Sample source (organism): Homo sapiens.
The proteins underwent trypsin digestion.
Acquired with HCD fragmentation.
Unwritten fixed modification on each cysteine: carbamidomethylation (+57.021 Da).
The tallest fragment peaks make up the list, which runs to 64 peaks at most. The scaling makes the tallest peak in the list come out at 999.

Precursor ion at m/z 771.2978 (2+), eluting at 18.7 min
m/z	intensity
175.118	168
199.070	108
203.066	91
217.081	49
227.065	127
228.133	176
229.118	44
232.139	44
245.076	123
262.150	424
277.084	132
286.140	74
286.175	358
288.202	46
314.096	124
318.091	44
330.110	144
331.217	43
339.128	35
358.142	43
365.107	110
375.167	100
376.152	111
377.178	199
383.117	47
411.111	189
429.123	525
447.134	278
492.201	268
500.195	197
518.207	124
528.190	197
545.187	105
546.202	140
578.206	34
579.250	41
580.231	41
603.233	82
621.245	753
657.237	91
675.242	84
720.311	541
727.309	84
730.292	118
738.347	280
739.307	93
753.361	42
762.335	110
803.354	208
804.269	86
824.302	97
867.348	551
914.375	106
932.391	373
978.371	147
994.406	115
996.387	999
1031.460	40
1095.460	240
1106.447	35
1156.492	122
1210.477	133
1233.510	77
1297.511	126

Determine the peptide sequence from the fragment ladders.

Precursor record: m/z 771.2978 | charge 2+ | neutral mass 1540.581 Da.

y series read C-terminus first; origin at water plus a proton (19.018):
y1 175.118: +156.100 = R
y2 262.150: +87.032 = S
y3 377.178: +115.028 = D
y4 492.201: +115.023 = D
y5 621.245: +129.044 = E
y6 720.311: +99.066 = V
y7 867.348: +147.037 = M(+15.99)
y8 996.387: +129.039 = E
y9 1095.460: +99.073 = V
y10 1210.477: +115.017 = D
y11 1297.511: +87.034 = S
Step from the final y ion to the whole peptide (MH+): 244.08 = a gap that could be D + E, or M(+15.99) + P

The b series goes from the N-terminus, and its starting value is a proton (1.007):
b2 245.076: +244.069 = a gap that could be D + E, or M(+15.99) + P
b4 447.134: +202.058 = a gap that could be A + M, or D + S
b5 546.202: +99.068 = V
b6 675.242: +129.040 = E

What the steps support is <244.069>SDVEM[+15.9949]VEDDSR; they leave the rest open.

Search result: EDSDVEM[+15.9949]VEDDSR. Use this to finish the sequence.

Gap 244.069 -> ED (244.070)
Calculated mass 1540.584 Da; observed 1540.581 Da.

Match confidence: 0.99
Peaks accounted for: y1 = 175.118, int DS = 203.066, a2 = 217.081, b2-H2O = 227.065, int VE = 229.118, b2 = 245.076, y2 = 262.150, int EM[+15.9949] = 277.084, b3-H2O = 314.096, int DSD = 318.091, int VEM[+15.9949]-H2O = 358.142, int VEM[+15.9949] = 376.152, y3 = 377.178, b4-H2O = 429.123, b4 = 447.134, y4 = 492.201, a5 = 518.207, b5-H2O = 528.190, b5 = 546.202, y5-H2O = 603.233, y5 = 621.245, b6-H2O = 657.237, b6 = 675.242, y6 = 720.311, y7-CH4SO = 803.354, b7-H2O = 804.269, y7 = 867.348, y8-CH4SO = 932.391, y8-H2O = 978.371, y8 = 996.387, y9-CH4SO = 1031.460, y9 = 1095.460, y10 = 1210.477, y11-CH4SO = 1233.510, y11 = 1297.511